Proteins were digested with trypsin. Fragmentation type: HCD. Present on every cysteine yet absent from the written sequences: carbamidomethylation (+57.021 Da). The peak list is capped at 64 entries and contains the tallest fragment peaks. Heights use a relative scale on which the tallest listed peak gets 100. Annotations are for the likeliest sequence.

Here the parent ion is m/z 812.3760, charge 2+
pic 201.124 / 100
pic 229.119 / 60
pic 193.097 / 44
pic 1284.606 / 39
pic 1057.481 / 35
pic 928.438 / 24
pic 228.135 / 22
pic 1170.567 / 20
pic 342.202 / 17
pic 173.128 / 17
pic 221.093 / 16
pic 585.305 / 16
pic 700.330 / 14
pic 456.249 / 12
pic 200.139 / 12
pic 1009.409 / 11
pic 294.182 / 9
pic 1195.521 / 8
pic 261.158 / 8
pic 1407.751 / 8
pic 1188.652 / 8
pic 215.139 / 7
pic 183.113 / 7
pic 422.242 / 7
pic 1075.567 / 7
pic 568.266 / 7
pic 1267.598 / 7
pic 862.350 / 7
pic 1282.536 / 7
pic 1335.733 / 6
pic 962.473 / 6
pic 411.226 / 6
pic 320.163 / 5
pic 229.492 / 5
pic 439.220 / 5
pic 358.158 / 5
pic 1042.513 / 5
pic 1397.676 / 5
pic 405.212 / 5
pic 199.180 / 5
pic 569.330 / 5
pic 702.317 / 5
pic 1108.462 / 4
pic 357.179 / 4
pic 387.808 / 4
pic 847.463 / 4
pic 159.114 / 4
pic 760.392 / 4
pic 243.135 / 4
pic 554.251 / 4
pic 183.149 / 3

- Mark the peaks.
  261.158: y2 +NK
702.317: y5 +YYD
862.350: y6 +C
1009.409: y7 +F
1108.462: y8 +V
1195.521: y9 +S
1282.536: y10 +S
229.119: b2 +DI
342.202: b3 +L
411.226: b4-H2O
201.124: a2

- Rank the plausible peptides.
  DILSSVFCYYDNK (high, 99%)

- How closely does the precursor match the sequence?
  The m/z should be 812.3716 in theory, so the error is +5.4 ppm.